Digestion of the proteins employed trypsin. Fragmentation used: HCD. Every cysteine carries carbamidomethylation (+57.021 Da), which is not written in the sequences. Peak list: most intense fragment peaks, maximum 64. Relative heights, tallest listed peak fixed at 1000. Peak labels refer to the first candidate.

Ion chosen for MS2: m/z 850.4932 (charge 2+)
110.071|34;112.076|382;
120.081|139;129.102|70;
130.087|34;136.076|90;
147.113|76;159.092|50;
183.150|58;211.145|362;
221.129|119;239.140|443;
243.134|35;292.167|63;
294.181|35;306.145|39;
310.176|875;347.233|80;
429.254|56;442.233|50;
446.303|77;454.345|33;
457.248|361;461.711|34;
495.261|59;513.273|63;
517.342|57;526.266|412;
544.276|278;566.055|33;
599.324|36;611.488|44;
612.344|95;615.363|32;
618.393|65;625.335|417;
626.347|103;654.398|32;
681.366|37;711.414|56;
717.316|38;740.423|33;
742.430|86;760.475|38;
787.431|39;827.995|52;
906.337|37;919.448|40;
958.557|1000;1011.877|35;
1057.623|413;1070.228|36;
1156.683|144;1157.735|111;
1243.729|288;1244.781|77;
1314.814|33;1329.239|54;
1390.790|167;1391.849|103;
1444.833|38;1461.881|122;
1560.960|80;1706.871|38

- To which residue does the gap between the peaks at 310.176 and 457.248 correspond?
  It works out to 147.072, which fits phenylalanine (F) (residue mass 147.068).

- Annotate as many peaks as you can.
  147.113,y1
347.233,y3
446.303,y4
517.342,y5
618.393,y6
958.557,y10
1057.623,y11
1156.683,y12
1243.729,y13
1390.790,y14
239.140,b2
310.176,b3
457.248,b4
544.276,b5
129.102,y1-18
130.087,y1-17
1444.833,y15-17
221.129,b2-18
292.167,b3-18
526.266,b5-18
625.335,b6-18
112.076,a1
211.145,a2
306.145,int(AFS)
442.233,int(PTAAT)
120.081,Imm-F

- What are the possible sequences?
  [Acetyl]-PVAFSVVPTAATAVSLK
Confidence: high

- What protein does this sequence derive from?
  Complement C4-B (C4B, P0C0L5), residues 896 to 912.